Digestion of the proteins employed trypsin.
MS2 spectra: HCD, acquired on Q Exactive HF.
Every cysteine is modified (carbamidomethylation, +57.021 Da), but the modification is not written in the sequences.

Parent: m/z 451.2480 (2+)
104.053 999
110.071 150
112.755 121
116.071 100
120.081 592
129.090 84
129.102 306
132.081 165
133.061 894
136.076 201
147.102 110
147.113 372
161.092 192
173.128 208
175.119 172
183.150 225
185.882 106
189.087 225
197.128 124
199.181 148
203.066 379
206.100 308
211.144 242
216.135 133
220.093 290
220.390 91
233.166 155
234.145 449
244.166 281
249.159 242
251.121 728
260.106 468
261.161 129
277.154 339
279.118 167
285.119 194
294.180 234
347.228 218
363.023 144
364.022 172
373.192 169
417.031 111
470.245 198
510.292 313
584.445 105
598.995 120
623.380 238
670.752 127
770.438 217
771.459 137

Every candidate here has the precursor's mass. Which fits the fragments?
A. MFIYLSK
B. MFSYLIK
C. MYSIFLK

A (MFIYLSK).

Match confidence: firm
Peak labels: y1 (147.113), y2 (234.145), y3 (347.228), y4 (510.292), y5 (623.380), y6 (770.438), b2 (279.118), y1-H2O (129.102), y2-H2O (216.135), a2 (251.121), immonium M (104.053), immonium F (120.081), immonium Y (136.076)